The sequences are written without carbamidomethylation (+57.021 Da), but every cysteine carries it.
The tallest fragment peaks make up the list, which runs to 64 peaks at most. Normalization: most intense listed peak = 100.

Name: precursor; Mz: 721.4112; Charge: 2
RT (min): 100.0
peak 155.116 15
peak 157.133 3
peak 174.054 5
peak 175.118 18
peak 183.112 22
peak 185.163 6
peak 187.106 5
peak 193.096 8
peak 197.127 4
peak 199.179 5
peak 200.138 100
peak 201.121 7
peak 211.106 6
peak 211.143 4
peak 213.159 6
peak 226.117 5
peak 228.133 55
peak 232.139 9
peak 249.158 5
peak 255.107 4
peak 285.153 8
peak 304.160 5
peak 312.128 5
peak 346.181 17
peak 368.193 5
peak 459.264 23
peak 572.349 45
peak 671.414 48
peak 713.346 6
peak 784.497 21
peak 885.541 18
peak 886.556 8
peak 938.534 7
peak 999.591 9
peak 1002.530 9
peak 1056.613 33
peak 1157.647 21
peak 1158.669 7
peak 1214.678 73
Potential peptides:
- NLGTGNTLVLLNGR (prob. 99%)
Modified residues: none
Calculated monoisotopic mass: 1440.8049 Da
Error: +2.1 ppm
Explained intensity: 79%
Backbone bonds with an ion: 12 of 13
Observed mass: 1440.808 Da
Annotation:
peak 155.116 15 [?]
peak 157.133 3 [?]
peak 174.054 5 [?]
peak 175.118 18 [y1]
peak 183.112 22 [?]
peak 185.163 6 [int(LV-28)]
peak 187.106 5 [?]
peak 193.096 8 [?]
peak 197.127 4 [?]
peak 199.179 5 [?]
peak 200.138 100 [a2]
peak 201.121 7 [?]
peak 211.106 6 [b2-17]
peak 211.143 4 [?]
peak 213.159 6 [int(LV)]
peak 226.117 5 [?]
peak 228.133 55 [b2]
peak 232.139 9 [y2]
peak 249.158 5 [?]
peak 255.107 4 [?]
peak 285.153 8 [b3]
peak 304.160 5 [?]
peak 312.128 5 [?]
peak 346.181 17 [y3]
peak 368.193 5 [b4-18]
peak 459.264 23 [y4]
peak 572.349 45 [y5]
peak 671.414 48 [y6]
peak 713.346 6 [?]
peak 784.497 21 [y7]
peak 885.541 18 [y8]
peak 886.556 8 [?]
peak 938.534 7 [?]
peak 999.591 9 [y9]
peak 1002.530 9 [?]
peak 1056.613 33 [y10]
peak 1157.647 21 [y11]
peak 1158.669 7 [?]
peak 1214.678 73 [y12]

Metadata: The proteins underwent trypsin digestion. Data were collected on Q Exactive.